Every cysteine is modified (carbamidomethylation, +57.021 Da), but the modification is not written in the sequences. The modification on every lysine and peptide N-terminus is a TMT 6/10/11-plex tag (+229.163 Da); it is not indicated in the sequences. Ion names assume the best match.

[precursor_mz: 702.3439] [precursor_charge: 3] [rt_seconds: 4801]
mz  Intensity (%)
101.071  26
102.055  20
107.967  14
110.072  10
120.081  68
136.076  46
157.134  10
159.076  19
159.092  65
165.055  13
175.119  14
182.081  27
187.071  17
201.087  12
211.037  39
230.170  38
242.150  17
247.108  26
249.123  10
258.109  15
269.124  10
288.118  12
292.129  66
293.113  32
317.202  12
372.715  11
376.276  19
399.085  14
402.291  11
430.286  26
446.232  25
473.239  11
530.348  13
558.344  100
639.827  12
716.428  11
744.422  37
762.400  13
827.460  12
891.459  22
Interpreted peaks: [(182.081, "y_1 +Y"), (317.202, "b_1 +S"), (430.286, "b_2 +L"), (558.344, "b_3 +Q"), (744.422, "b_4 +W"), (891.459, "b_5 +M(+15.99)"), (292.129, "y_2-18"), (293.113, "y_2-17"), (827.460, "b_5-64"), (402.291, "a_2"), (530.348, "a_3"), (716.428, "a_4"), (159.076, "internal GT"), (187.071, "internal GE"), (201.087, "internal EA"), (242.150, "internal LQ"), (249.123, "internal TF"), (258.109, "internal GEA"), (288.118, "internal TGE"), (101.071, "imm(Q)"), (102.055, "imm(E)"), (120.081, "imm(F)"), (136.076, "imm(Y)"), (159.092, "imm(W)"), (230.170, "whole tag")]
Peptide call: SLQWM(+15.99)AGGTFTGEALQY, probable
PTMs: oxidation on M5
Formula: C92[13C]4H142N21[15N]O29S
Theoretical neutral mass: 2104.0138 Da
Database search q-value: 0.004
Measured neutral mass: 2104.010 Da
Cleavage: one end was not made by the enzyme
Order taken from the database: A6-Q16

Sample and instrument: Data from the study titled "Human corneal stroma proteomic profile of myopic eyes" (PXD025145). Organism of origin: Homo sapiens. The protease here was trypsin. The instrument in this experiment was Q Exactive; ions were fragmented by HCD.